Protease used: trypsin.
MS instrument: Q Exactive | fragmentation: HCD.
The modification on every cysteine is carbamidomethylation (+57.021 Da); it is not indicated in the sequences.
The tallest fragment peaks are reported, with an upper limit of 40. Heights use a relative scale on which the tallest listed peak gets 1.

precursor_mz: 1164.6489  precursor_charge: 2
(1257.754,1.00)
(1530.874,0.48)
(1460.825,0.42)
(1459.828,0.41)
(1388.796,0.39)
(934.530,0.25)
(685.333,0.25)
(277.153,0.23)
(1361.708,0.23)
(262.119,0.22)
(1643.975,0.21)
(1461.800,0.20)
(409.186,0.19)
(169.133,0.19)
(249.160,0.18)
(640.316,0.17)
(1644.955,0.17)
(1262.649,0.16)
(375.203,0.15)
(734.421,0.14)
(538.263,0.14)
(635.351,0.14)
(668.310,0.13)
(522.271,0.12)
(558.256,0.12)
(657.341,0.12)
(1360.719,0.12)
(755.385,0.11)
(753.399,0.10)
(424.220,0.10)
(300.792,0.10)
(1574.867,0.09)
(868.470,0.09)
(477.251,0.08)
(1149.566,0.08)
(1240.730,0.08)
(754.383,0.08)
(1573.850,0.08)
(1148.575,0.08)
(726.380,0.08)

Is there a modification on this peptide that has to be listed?
None to report.

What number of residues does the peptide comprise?
20 residues.

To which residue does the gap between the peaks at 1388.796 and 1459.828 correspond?
The difference is 71.032, which corresponds to alanine (A), residue mass 71.037.

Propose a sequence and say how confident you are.
YLFNFIAAMPLISLVNNFLK (confident)

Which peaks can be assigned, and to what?
| m/z | ion |
|---|---|
| 635.351 | y5 |
| 734.421 | y6 |
| 934.530 | y8 |
| 1257.754 | y11 |
| 1388.796 | y12 |
| 1459.828 | y13 |
| 1530.874 | y14 |
| 1643.975 | y15 |
| 277.153 | b2 |
| 424.220 | b3 |
| 538.263 | b4 |
| 685.333 | b5 |
| 1240.730 | y11-NH3 |
| 668.310 | b5-NH3 |
| 249.160 | a2 |
| 657.341 | a5 |
| 262.119 | FN internal |
| 375.203 | LFN internal |
| 409.186 | FNF internal |
| 522.271 | LFNF internal |
| 1460.825 | y13 M+1 |